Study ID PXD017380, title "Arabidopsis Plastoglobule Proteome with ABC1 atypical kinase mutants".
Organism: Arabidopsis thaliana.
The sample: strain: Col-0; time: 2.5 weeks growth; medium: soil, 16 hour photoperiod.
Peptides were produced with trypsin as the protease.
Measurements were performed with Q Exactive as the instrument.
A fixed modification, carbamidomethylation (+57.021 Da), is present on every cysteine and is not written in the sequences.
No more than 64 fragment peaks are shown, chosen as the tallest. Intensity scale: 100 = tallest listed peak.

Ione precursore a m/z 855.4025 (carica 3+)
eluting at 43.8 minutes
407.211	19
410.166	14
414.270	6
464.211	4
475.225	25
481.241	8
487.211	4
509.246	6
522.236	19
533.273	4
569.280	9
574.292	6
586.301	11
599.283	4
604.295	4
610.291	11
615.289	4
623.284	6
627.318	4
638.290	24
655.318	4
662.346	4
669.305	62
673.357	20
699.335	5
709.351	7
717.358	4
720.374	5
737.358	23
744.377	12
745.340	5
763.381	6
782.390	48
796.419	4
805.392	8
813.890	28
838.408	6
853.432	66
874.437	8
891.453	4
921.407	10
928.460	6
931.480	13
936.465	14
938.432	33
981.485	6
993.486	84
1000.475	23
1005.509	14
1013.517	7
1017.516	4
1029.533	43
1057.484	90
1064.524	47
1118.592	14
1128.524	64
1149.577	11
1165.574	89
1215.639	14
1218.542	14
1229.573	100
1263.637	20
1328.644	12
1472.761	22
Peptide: DIVM(ox)YVNSPGGSVTAGM(ox)AIFDTMR (very high, 99%)
PTMs: oxidation on M4 and oxidation on M17 | Intensity explained: 75% | Cleavages seen: 14 of 23 | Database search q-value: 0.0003 | Measured neutral mass: 2563.186 Da | Residues the ladder does not order: D1-M4, N7-S8, P9-S12, T22-R24
Ions assigned: 1229.573 = y11; 1057.484 = y9; 1165.574 = y11-CH4SO; 993.486 = y9-CH4SO; 853.432 = y7; 1128.524 = y10; 669.305 = y5; 782.390 = y6; 1064.524 = y10-CH4SO; 938.432 = b8; 813.890 = y16++; 475.225 = b4; 638.290 = b5; 1000.475 = y8; 737.358 = b6; 673.357 = b6-CH4SO; 522.236 = y4; 407.211 = y3; 936.465 = y8-CH4SO; 1218.542 = b12-H2O; 1328.644 = y12; 610.291 = a5; 921.407 = b8-NH3; 874.437 = b8-CH4SO; 509.246 = internal-VM(ox)YV; 574.292 = b5-CH4SO; 699.335 = y13-H2O++; 615.289 = y11++